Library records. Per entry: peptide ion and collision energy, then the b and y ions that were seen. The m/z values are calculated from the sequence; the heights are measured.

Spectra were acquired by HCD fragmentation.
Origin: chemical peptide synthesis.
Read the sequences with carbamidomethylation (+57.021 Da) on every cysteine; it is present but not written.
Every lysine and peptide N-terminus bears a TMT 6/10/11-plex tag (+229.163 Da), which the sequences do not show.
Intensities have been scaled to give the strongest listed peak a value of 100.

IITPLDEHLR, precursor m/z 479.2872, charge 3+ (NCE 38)
175.119	40% "y(1)+"
213.135	12% "y(3)++"
277.656	2% "y(4)++"
288.203	23% "y(2)+"
335.169	3% "y(5)++"
343.254	100% "b(1)+"
391.711	1% "y(6)++"
425.262	32% "y(3)+"
440.238	4% "y(7)++"
456.338	88% "b(2)+"
554.305	34% "y(4)+"
557.386	87% "b(3)+"
669.331	41% "y(5)+"
782.416	15% "y(6)+"
879.468	9% "y(7)+"
882.550	2% "b(6)+"

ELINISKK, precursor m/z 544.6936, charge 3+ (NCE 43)
359.213	100% "b(1)+"
367.270	5% "y(2)++"
376.276	47% "y(1)+"
410.786	13% "y(3)++"
467.328	11% "y(4)++"
472.297	63% "b(2)+"
524.350	22% "y(5)++"
580.892	18% "y(6)++"
585.381	30% "b(3)+"
628.903	4% "b(7)++"
637.434	16% "y(7)++"
699.424	34% "b(4)+"
733.534	5% "y(2)+"
812.508	12% "b(5)+"
820.566	14% "y(3)+"
899.540	6% "b(6)+"
933.650	4% "y(4)+"
1047.693	8% "y(5)+"
1160.777	2% "y(6)+"

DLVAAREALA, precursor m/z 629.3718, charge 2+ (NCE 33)
203.139	25% "y(2)+"
274.176	2% "y(3)+"
345.197	100% "b(1)+"
403.219	1% "y(4)+"
428.266	49% "b(6)++"
458.281	34% "b(2)+"
492.787	34% "b(7)++"
528.306	41% "b(8)++"
557.350	43% "b(3)+"
559.320	5% "y(5)+"
584.848	46% "b(9)++"
628.387	35% "b(4)+"
699.424	15% "b(5)+"
701.394	15% "y(7)+"
800.462	12% "y(8)+"
913.547	30% "y(9)+"
1055.605	2% "b(8)+"

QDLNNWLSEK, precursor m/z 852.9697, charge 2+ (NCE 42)
358.229	33% "b(1)+"
376.276	40% "y(1)+"
473.256	100% "b(2)+"
505.318	13% "y(2)+"
586.340	15% "b(3)+"
592.350	32% "y(3)+"
700.383	20% "b(4)+"
705.434	15% "y(4)+"
814.426	28% "b(5)+"
891.514	6% "y(5)+"
1000.505	8% "b(6)+"
1005.557	3% "y(6)+"
1113.589	3% "b(7)+"
1119.600	1% "y(7)+"
1232.684	1% "y(8)+"
1329.664	1% "b(9)+"
1347.711	1% "y(9)+"

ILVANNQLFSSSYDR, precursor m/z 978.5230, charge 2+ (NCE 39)
175.119	64% "y(1)+"
290.146	3% "y(2)+"
343.254	100% "b(1)+"
453.209	6% "y(3)+"
456.338	97% "b(2)+"
540.241	6% "y(4)+"
555.407	57% "b(3)+"
626.444	24% "b(4)+"
627.273	7% "y(5)+"
714.305	10% "y(6)+"
740.487	16% "b(5)+"
854.530	10% "b(6)+"
861.374	13% "y(7)+"
974.458	7% "y(8)+"
982.588	16% "b(7)+"
1095.672	7% "b(8)+"
1102.516	5% "y(9)+"
1216.559	9% "y(10)+"
1242.741	3% "b(9)+"
1330.602	12% "y(11)+"
1401.639	27% "y(12)+"
1500.708	17% "y(13)+"
1613.792	20% "y(14)+"
1781.927	3% "b(14)+"

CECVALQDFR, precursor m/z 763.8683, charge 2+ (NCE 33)
175.119	12% "y(1)+"
322.187	100% "y(2)+"
390.201	8% "b(1)+"
437.214	5% "y(3)+"
519.243	8% "b(2)+"
678.357	2% "y(5)+"
679.274	10% "b(3)+"
749.394	8% "y(6)+"
778.343	12% "b(4)+"
849.380	20% "b(5)+"
962.464	10% "b(6)+"
1008.493	2% "y(8)+"
1090.522	5% "b(7)+"
1137.536	5% "y(9)+"
1205.549	27% "b(8)+"

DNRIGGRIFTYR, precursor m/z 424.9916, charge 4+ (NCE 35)
175.119	12% "y(1)+"
308.174	6% "b(3)++"
333.528	5% "b(7)+++"
338.182	5% "y(2)+"
345.197	59% "b(1)+"
393.227	1% "b(5)++"
413.575	1% "y(10)+++"
420.245	1% "b(9)+++"
421.738	3% "b(6)++"
439.230	14% "y(3)+"
451.590	100% "y(11)+++"
453.928	2% "b(10)+++"
456.756	2% "y(7)++"
459.240	3% "b(2)+"
485.267	28% "y(8)++"
499.788	1% "b(7)++"
508.282	4% "b(11)+++"
541.809	15% "y(9)++"
586.298	11% "y(4)+"
699.382	4% "y(5)+"

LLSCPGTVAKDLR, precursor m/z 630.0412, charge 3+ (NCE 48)
175.119	43% "y(1)+"
288.203	100% "y(2)+"
343.254	43% "b(1)+"
403.230	3% "y(3)+"
456.338	25% "b(2)+"
543.370	17% "b(3)+"
593.361	2% "y(9)++"
703.401	12% "b(4)+"
743.447	2% "b(10)++"
831.525	2% "y(5)+"
857.475	2% "b(6)+"
958.523	2% "b(7)+"
1088.662	2% "y(8)+"
1185.715	3% "y(9)+"